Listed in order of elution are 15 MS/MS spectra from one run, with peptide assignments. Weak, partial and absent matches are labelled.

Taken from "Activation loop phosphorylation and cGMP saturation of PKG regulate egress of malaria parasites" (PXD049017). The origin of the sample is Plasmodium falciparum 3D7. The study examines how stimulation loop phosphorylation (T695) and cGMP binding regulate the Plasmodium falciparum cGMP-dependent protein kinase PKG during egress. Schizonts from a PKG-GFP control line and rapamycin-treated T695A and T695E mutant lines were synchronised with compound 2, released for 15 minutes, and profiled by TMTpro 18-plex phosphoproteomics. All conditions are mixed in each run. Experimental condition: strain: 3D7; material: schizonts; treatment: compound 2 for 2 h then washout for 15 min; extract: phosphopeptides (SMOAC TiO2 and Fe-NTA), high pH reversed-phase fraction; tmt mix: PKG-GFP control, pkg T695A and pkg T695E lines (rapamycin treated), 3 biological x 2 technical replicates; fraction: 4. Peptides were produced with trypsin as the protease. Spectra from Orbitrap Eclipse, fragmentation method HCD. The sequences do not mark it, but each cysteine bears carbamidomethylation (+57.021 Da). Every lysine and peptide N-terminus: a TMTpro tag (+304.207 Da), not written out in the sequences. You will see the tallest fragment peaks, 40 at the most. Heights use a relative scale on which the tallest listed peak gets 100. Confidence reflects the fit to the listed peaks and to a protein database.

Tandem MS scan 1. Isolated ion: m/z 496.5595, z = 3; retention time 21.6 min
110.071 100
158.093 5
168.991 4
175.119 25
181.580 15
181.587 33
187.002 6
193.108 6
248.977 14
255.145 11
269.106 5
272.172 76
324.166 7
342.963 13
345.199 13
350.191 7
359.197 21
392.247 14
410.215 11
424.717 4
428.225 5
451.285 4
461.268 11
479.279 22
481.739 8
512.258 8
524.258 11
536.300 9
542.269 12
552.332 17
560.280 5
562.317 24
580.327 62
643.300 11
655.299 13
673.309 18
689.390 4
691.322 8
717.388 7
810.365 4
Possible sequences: {"SSTHMNSS[Phospho]PR": "95%"}
Matched peaks:
y1 175.119
y2 272.172
b1 392.247
b2 479.279
b3 580.327
b4 717.388
b4²⁺ 359.197
b5²⁺ 424.717
b6²⁺ 481.739
y1-NH3 158.093
y2-NH3 255.145
y4-H3PO4 428.225
y5-H3PO4 542.269
y6-H3PO4 673.309
y7-H3PO4 810.365
b2-H2O 461.268
b3-H2O 562.317
b4-H2O²⁺ 350.191
a2 451.285
a3 552.332
a4 689.390
HM internal 269.106
immonium H 110.071

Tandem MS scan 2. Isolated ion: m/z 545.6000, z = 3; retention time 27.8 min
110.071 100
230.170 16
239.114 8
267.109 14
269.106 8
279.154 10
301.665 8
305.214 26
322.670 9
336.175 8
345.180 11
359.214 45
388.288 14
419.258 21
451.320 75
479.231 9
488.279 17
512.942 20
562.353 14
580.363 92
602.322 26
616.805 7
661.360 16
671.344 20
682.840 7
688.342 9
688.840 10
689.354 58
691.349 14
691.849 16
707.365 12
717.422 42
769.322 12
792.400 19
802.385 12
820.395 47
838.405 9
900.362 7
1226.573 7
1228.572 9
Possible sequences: {"NS[Phospho]NSMHEK": "99%"}
Matched peaks:
y1 451.320
y2 580.363
y3 717.422
y3²⁺ 359.214
b1 419.258
y2-H2O 562.353
b2-H3PO4 488.279
b3-H3PO4 602.322
b4-H3PO4 689.354
b4-H2O 769.322
b5-H3PO4 820.395
b5-H2O 900.362
b6-H3PO4²⁺ 479.231
precursor-H3PO4³⁺ 512.942
HE-CO internal 239.114
HE internal 267.109
MH internal 269.106
immonium H 110.071
tag ion 305.214

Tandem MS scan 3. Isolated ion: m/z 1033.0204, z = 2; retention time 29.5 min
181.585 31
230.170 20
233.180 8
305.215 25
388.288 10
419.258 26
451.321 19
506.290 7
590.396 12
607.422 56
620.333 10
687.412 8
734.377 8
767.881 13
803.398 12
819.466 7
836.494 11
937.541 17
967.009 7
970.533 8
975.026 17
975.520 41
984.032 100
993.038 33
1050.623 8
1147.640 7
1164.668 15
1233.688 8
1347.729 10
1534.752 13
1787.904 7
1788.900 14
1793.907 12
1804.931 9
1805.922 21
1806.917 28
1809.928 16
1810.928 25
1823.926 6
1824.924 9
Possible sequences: {"NSNNS[Phospho]NLTNDRK": "99%"}
Matched peaks:
y1 451.321
y2 607.422
y4 836.494
y5 937.541
y6 1050.623
y7 1164.668
b1 419.258
b2 506.290
b3 620.333
b4 734.377
y2-NH3 590.396
y4-NH3 819.466
y7-NH3 1147.640
y8-H3PO4 1233.688
y9-H3PO4 1347.729
b5-H3PO4 803.398
precursor-H3PO4²⁺ 984.032
tag ion 305.215

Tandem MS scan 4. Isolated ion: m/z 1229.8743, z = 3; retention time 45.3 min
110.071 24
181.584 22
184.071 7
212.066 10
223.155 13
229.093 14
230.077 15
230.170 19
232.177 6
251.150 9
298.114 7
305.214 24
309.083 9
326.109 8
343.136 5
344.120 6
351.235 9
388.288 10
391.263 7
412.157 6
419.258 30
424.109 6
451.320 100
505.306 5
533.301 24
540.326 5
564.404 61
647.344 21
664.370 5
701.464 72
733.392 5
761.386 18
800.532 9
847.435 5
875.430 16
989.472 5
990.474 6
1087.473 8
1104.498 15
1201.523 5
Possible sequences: {"NNNNNNDNNNDNDNICS[Phospho]NSNNNVHIK": "45%", "NNNNNNDNNNDNDNICSNS[Phospho]NNNVHIK": "45%"}
The doubt is over which residue is modified.
Matched peaks under the best match:
y1 451.320
y2 564.404
y3 701.464
y3²⁺ 351.235
y4 800.532
b1 419.258
b2 533.301
b3 647.344
b4 761.386
b5 875.430
b6 989.472
b7 1104.498
b7-NH3 1087.473
b8-NH3 1201.523
a1 391.263
a2 505.306
a4 733.392
a5 847.435
HI-CO internal 223.155
NN internal 229.093
ND internal 230.077
HI internal 251.150
NNN internal 343.136
NND internal 344.120
immonium H 110.071
tag ion 305.214
b6 iso1 990.474

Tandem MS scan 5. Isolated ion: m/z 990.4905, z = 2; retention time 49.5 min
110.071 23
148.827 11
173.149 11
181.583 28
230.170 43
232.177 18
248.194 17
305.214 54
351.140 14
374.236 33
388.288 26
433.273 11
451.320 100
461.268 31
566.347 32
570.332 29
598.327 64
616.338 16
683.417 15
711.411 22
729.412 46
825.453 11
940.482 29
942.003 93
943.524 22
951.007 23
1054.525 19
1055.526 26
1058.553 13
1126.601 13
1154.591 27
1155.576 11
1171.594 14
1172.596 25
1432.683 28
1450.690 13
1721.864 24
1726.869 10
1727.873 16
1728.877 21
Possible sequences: {"S[Phospho]SHINDNVYDK": "80%", "SS[Phospho]HINDNVYDK": "20%"}
The doubt is over which residue is modified.
Matched peaks under the best match:
y1 451.320
y2 566.347
y3 729.412
y7 1171.594
b2-H3PO4 461.268
b3-H3PO4 598.327
b4-H3PO4 711.411
b5-H3PO4 825.453
b6-H3PO4 940.482
b7-H3PO4 1054.525
immonium H 110.071
tag ion 305.214

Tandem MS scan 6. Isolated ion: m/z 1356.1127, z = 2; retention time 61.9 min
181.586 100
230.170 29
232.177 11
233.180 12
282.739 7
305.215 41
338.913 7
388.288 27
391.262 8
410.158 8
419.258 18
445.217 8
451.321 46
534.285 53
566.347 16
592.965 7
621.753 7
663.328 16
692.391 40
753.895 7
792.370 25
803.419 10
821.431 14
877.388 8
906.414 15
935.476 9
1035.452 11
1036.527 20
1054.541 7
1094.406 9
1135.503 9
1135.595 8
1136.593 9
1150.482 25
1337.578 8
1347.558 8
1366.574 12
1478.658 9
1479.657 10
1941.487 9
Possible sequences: {"NDEENEDSQLVTNEGS[Phospho]DK": "99%"}
Matched peaks:
y1 451.321
y2 566.347
b1 419.258
b2 534.285
b3 663.328
b4 792.370
b5 906.414
b6 1035.452
b7 1150.482
b10 1478.658
y4-H3PO4 692.391
y5-H3PO4 821.431
y6-H3PO4 935.476
y7-H3PO4 1036.527
y8-H3PO4 1135.595
b9-H2O 1347.558
a1 391.262
tag ion 305.215
y8-H3PO4 iso1 1136.593
b10 iso1 1479.657

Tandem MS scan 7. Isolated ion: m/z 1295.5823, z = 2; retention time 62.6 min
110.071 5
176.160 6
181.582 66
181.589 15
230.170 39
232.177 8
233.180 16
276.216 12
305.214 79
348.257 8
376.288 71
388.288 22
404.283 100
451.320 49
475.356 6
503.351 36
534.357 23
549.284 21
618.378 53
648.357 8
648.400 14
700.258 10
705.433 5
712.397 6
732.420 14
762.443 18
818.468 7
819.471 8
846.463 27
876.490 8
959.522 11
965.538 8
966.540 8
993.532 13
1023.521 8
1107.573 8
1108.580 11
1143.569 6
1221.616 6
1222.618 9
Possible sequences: {"VVDNNFNNS[Phospho]DM[Oxidation]NNNM[Oxidation]K": "99%"}
Matched peaks:
y1 451.320
y3 712.397
b1 404.283
b2 503.351
b3 618.378
b4 732.420
b5 846.463
b6 993.532
b7 1107.573
b8 1221.616
y2-CH4SO 534.357
y3-CH4SO 648.400
y4-CH4SO 762.443
y5-CH4SO 876.490
y6-CH4SO 1023.521
a1 376.288
a2 475.356
a5 818.468
a6 965.538
tag ion 305.214
a6 iso1 966.540
b7 iso1 1108.580

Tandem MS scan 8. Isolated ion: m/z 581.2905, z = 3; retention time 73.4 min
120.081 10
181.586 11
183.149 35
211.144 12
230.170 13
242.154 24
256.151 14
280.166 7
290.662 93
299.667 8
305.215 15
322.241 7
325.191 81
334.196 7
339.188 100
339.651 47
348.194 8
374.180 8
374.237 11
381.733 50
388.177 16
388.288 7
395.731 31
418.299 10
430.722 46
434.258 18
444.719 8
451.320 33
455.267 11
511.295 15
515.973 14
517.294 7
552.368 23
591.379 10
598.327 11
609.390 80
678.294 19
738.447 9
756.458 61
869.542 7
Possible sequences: {"S[Phospho]HS[Phospho]PLFGTK": "99%"}
Matched peaks:
y1 451.320
y2 552.368
y3 609.390
y4 756.458
y5 869.542
y3-H2O 591.379
y4-H2O 738.447
b2-H3PO4 511.295
b2-H3PO4²⁺ 256.151
b3-H3PO4 678.294
b3-H3PO4²⁺ 339.651
b4-H3PO4²⁺ 388.177
b5-H3PO4²⁺ 444.719
immonium F 120.081
tag ion 305.215

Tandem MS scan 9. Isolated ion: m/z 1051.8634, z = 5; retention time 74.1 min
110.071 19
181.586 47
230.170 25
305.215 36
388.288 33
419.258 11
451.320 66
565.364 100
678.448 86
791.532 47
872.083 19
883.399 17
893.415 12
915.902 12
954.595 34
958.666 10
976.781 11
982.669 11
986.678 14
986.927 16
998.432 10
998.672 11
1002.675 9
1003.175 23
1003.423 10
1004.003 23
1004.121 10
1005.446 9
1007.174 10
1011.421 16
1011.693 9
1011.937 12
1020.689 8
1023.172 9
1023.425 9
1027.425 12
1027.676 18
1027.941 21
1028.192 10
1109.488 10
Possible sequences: {"NY[Phospho]NM[Oxidation]EVDRNEEDNKGEDES[Phospho]DTHDEHGEDNVYLLNK": "30%", "NY[Phospho]NM[Oxidation]EVDRNEEDNKGEDESDT[Phospho]HDEHGEDNVYLLNK": "15%", "NYNM[Oxidation]EVDRNEEDNKGEDES[Phospho]DT[Phospho]HDEHGEDNVYLLNK": "10%"}
The doubt is over which residue is modified.
Matched peaks under the best match:
y1 451.320
y2 565.364
y3 678.448
y4 791.532
y5 954.595
b1 419.258
immonium H 110.071
tag ion 305.215

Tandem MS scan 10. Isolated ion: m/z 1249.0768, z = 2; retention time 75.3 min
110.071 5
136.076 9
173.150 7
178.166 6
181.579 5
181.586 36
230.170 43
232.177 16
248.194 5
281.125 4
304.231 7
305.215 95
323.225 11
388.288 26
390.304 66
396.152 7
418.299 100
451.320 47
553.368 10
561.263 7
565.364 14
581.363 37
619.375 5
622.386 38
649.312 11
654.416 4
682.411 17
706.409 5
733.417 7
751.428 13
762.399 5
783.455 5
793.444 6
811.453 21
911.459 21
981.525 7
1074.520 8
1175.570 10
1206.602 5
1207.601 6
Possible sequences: {"IYTETS[Phospho]QDTYCEGNK": "55%", "IYTET[Phospho]SQDTYCEGNK": "40%"}
The doubt is over which residue is modified.
Matched peaks under the best match:
y1 451.320
y2 565.364
y3 622.386
y4 751.428
y5 911.459
y6 1074.520
y7 1175.570
b1 418.299
b2 581.363
b3 682.411
b4 811.453
y4-H2O 733.417
b4-H2O 793.444
b6-H3PO4 981.525
a1 390.304
a2 553.368
a3 654.416
a4 783.455
immonium Y 136.076
tag ion 305.215

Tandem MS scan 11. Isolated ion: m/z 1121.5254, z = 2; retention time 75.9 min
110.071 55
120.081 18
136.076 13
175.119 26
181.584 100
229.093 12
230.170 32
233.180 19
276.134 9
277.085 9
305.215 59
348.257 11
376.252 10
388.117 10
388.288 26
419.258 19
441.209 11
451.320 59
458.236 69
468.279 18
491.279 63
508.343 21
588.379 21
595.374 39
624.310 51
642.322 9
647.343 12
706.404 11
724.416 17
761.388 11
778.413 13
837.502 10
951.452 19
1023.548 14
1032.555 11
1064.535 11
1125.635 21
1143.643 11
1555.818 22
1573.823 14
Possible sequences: {"ADPFADKS[Phospho]PS[Phospho]PGER": "90%"}
Matched peaks:
y1 175.119
y4 458.236
b1 376.252
b2 491.279
y4-NH3 441.209
y6-H3PO4 624.310
a1 348.257
immonium F 120.081
tag ion 305.215

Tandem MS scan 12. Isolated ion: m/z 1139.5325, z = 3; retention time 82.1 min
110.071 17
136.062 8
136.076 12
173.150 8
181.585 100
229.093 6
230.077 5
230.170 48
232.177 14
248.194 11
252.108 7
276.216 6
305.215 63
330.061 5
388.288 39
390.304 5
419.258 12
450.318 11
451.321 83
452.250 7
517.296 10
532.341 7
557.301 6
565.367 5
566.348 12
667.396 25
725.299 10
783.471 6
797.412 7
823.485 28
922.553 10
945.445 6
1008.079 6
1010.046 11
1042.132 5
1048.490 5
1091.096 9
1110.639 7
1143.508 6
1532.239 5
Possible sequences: {"M[Oxidation]EMS[Phospho]NNT[Phospho]DKINEDSTVGVTDK": "60%", "M[Oxidation]EMS[Phospho]NNTDKINEDS[Phospho]TVGVTDK": "10%", "M[Oxidation]EMS[Phospho]NNTDKINEDST[Phospho]VGVTDK": "5%", "MEM[Oxidation]S[Phospho]NNT[Phospho]DKINEDSTVGVTDK": "5%"}
The doubt is over which residue is modified.
Matched peaks under the best match:
y1 451.321
y2 566.348
y3 667.396
y5 823.485
y6 922.553
y8 1110.639
b1 452.250
b2-CH4SO 517.296
tag ion 305.215

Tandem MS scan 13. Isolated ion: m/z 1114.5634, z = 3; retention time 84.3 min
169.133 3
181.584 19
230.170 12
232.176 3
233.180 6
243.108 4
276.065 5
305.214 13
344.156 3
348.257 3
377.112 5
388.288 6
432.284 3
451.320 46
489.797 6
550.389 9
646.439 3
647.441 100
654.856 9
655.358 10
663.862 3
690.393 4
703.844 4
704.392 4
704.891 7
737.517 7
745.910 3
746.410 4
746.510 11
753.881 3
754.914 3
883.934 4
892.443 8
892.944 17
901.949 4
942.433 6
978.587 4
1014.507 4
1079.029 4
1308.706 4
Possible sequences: {"KGS[Phospho]DSENVTCDIEETNQVPVK": "98%"}
Matched peaks:
y1 451.320
y2 550.389
y3 647.441
y4 746.510
b1 737.517
b7²⁺ 703.844
b3-H3PO4²⁺ 432.284
b4-H3PO4 978.587
b4-H3PO4²⁺ 489.797
b7-H3PO4 1308.706
b7-H3PO4²⁺ 654.856
b8-H3PO4²⁺ 704.392
b9-H3PO4²⁺ 754.914
b11-H3PO4²⁺ 892.443
NQ internal 243.108
CD internal 276.065
TNQ internal 344.156
TCD internal 377.112
tag ion 305.214
b7-H3PO4²⁺ iso1 655.358
b8-H3PO4²⁺ iso1 704.891

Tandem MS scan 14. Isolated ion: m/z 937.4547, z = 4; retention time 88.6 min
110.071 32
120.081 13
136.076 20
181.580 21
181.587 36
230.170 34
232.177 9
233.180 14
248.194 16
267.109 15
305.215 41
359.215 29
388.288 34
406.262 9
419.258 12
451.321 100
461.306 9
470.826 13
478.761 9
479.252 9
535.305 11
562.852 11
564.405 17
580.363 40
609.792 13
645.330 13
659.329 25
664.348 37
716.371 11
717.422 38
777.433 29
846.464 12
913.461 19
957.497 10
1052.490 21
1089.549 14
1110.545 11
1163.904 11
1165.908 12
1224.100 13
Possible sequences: {"TEEICDTTKS[Phospho]DNSFLDIDQEHEK": "30%", "TEEICDTTKSDNS[Phospho]FLDIDQEHEK": "30%", "TEEICDTT[Phospho]KSDNSFLDIDQEHEK": "20%", "TEEICDT[Phospho]TKSDNSFLDIDQEHEK": "15%"}
The doubt is over which residue is modified.
Matched peaks under the best match:
y1 451.321
y2 580.363
y3 717.422
y3²⁺ 359.215
y4 846.464
y6 1089.549
y8²⁺ 659.329
b1 406.262
b2 535.305
b3 664.348
b4 777.433
b6 1052.490
y5-NH3 957.497
y5-H2O²⁺ 478.761
y5-NH3²⁺ 479.252
b16-H3PO4²⁺ 1224.100
EH internal 267.109
immonium H 110.071
immonium F 120.081
tag ion 305.215

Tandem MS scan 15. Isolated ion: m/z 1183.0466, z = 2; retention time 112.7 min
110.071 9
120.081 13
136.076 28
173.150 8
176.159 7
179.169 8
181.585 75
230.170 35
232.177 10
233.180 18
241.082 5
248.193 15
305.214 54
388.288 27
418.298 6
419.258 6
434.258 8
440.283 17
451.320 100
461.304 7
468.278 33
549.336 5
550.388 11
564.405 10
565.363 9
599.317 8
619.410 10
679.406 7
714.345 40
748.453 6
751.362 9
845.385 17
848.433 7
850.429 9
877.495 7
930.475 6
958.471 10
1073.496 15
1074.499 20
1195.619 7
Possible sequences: {"YMDMLDTSEEES[Phospho]VK": "95%"}
Matched peaks:
y1 451.320
y2 550.388
b1 468.278
b2 599.317
b3 714.345
b4 845.385
b5 958.471
b6 1073.496
y3-H3PO4 619.410
y4-H3PO4 748.453
y5-H3PO4 877.495
a1 440.283
a5 930.475
immonium Y 136.076
tag ion 305.214
b6 iso1 1074.499